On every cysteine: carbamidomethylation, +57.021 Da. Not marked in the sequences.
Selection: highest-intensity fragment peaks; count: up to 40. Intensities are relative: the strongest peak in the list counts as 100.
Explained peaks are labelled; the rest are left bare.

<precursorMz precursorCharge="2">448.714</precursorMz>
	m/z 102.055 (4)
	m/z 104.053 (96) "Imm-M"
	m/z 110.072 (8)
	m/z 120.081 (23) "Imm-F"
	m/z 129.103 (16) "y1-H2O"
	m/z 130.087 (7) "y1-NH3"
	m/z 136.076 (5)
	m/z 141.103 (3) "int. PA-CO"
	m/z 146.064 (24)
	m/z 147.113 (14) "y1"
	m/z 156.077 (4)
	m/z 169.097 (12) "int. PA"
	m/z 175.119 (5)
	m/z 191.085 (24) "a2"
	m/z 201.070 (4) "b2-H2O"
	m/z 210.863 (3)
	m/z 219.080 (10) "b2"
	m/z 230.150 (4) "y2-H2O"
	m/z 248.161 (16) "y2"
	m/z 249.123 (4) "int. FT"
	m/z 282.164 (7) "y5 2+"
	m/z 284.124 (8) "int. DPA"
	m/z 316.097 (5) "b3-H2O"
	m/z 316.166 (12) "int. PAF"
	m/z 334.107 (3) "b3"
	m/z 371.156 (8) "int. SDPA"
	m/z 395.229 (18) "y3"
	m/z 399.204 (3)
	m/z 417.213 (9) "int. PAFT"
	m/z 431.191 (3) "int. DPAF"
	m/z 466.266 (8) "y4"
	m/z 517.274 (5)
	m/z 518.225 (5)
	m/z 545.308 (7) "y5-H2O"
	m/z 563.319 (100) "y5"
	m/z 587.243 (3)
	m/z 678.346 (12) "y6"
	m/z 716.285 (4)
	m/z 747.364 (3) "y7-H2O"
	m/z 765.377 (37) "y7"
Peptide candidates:
  MSDPAFTK - high, 99%
Modified residues: none | Molecular formula: C39H61N9O13S | Theoretical neutral mass: 895.4110 Da | Intensity explained: 87% | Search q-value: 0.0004 | Source protein: Uncharacterized protein LOC116291000 (LOC116291000, A0A6P8HMV8) | Protein positions: 404-411 | Observed mass: 895.413 Da | Peptide ends: one end was not made by the enzyme | Order taken from the database: none

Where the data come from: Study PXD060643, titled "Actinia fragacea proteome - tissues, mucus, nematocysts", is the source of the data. The sample was taken from Actinia fragacea. Recorded for this sample: extract: SDT buffer protein extract, trypsin digest. Protease used: trypsin. Peptides were fragmented with HCD and the spectra were recorded on Q Exactive HF.